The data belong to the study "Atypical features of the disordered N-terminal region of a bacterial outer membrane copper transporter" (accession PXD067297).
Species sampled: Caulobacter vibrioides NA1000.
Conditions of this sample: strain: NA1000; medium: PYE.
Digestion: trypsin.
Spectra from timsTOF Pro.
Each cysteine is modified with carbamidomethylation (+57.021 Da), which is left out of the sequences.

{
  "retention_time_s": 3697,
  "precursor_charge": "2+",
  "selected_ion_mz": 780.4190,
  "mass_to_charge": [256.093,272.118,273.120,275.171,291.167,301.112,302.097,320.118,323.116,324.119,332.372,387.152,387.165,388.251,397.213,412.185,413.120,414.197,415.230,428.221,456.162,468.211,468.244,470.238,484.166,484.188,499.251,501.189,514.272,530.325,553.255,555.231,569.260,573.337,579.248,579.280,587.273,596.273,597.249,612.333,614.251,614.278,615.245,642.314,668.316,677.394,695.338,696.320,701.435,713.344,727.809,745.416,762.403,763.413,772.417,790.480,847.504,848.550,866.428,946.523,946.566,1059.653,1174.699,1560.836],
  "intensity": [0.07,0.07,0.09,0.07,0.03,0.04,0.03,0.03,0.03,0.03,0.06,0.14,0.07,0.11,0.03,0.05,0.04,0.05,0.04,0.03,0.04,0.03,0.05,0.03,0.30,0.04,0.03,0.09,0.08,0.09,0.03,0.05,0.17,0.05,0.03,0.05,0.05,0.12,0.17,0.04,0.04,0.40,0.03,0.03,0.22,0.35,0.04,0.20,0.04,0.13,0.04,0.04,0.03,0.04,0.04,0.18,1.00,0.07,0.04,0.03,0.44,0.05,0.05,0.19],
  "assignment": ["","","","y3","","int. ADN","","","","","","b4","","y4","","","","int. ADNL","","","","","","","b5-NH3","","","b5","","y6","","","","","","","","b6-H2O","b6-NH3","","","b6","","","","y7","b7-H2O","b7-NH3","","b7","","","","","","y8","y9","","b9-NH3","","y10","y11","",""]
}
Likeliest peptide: AEADNLVGIFAALAGK
P(correct): 90%
Modified residues: none; Formula: C70H114N18O22; Theoretical neutral mass: 1558.8355 Da; Mass error: -7.7 ppm; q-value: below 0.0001; Source protein: Tryptophan--tRNA ligase (trpS, Q9AC05); Location: 252-267; Observed mass: 1558.823 Da; Stretches of unproven order: A1-D4, A14-K16